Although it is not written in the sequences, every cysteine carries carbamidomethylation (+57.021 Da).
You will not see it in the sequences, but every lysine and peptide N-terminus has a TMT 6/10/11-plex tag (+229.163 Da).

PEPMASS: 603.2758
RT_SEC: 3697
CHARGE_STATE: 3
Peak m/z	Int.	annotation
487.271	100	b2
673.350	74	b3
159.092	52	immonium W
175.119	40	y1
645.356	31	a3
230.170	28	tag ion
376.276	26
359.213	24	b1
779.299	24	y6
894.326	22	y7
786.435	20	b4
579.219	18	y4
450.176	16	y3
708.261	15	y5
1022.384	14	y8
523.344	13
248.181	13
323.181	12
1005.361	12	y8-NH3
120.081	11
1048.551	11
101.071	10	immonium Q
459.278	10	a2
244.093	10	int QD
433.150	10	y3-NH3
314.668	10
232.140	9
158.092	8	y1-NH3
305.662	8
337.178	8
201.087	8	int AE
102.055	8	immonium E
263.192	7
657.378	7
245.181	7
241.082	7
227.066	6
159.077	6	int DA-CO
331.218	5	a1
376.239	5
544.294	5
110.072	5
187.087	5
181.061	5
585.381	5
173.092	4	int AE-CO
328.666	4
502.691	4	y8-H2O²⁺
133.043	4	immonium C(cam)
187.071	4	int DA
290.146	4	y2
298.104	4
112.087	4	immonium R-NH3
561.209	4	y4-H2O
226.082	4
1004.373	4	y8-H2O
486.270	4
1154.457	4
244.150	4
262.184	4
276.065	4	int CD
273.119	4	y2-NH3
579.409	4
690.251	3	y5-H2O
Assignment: EQWIQDAEECDR
How sure: very high, 99%
Molecular formula: C72[13C]4H115N20[15N]O28S
Bond coverage: 11 of 11
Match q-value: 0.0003
Organism: Mus musculus
Observed mass: 1806.806 Da

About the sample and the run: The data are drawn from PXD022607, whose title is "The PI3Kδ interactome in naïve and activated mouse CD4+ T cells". organism=Mus musculus. Recorded for this sample: material: CD4+ T cell blasts; extract: streptavidin affinity purification; mixed: p110δ-AviTag vs control pull-down, unstimulated vs TCR-stimulated. Proteins were proteolysed with trypsin. Tandem mass spectra were obtained on Q Exactive Plus by means of HCD fragmentation.